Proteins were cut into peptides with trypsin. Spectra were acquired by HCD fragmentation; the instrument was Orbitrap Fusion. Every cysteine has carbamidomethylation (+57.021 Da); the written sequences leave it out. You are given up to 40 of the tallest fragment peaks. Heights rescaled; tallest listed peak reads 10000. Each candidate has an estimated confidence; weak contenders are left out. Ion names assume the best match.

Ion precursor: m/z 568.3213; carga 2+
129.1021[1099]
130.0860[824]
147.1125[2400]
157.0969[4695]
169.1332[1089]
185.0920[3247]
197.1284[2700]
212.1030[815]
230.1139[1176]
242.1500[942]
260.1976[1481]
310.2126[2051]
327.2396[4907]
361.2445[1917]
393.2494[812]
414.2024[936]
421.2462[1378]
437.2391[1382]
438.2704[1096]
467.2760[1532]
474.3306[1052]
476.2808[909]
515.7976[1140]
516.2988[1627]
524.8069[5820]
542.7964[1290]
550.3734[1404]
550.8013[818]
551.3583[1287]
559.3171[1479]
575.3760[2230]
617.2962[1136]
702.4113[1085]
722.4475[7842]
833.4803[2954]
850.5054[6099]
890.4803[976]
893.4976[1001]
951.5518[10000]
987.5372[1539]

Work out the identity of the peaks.
y1 = 147.1125, y2 = 260.1976, y3 = 361.2445, y4 = 474.3306, y5 = 575.3760, y6 = 722.4475, y7 = 850.5054, y8 = 951.5518, y8²⁺ = 476.2808, y9²⁺ = 524.8069, b2 = 185.0920, b4 = 414.2024, y1-H2O = 129.1021, y1-NH3 = 130.0860, y7-NH3 = 833.4803, y8-H2O²⁺ = 467.2760, y9-H2O²⁺ = 515.7976, y9-NH3²⁺ = 516.2988, a2 = 157.0969, precursor-H2O²⁺ = 559.3171, internal TQ-H2O = 212.1030, internal TQ = 230.1139

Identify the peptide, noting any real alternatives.
SPTQFTLTLK [very high]

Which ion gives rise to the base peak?
The peak at m/z 951.5518 is assigned to y8, which represents the last 8 residues (TQFTLTLK), charge 1+.

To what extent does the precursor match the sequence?
Theoretical m/z = 568.3215, thus error = -0.4 ppm.

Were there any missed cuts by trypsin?
No.